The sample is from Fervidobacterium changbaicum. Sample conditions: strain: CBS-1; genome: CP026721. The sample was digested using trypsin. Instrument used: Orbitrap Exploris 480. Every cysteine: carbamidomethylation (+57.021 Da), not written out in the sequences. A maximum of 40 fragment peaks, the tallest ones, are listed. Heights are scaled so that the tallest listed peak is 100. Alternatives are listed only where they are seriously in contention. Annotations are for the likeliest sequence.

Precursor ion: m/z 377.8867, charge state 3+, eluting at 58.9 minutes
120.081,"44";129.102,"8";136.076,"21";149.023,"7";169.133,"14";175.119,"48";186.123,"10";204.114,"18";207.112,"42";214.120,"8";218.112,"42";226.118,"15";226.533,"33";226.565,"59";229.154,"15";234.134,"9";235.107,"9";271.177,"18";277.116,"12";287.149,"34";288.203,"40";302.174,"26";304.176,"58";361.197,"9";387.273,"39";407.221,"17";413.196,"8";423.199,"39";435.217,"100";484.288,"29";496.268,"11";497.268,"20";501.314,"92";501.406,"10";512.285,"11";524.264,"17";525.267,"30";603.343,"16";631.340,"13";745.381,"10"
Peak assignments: y1 +R 175.119, y2 +L 288.203, y3 +V 387.273, y4 +N 501.314, b2 +FR 304.176, b3 +M 435.217, b3^2+ 218.112, b5 +PV 631.340, b6 +N 745.381, y2-NH3 271.177, y4-NH3 484.288, b2-NH3 287.149, a3 407.221, a5 603.343, internal VN-CO 186.123, internal VN 214.120, Imm-F 120.081
ID: FRMPVNVLR
Probability correct: 99%
Alternative assignments: none
Chemical formula: C51H86N16O11S | Error: +0.0 ppm | Matched intensity: 58% | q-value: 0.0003 | Species: Fervidobacterium changbaicum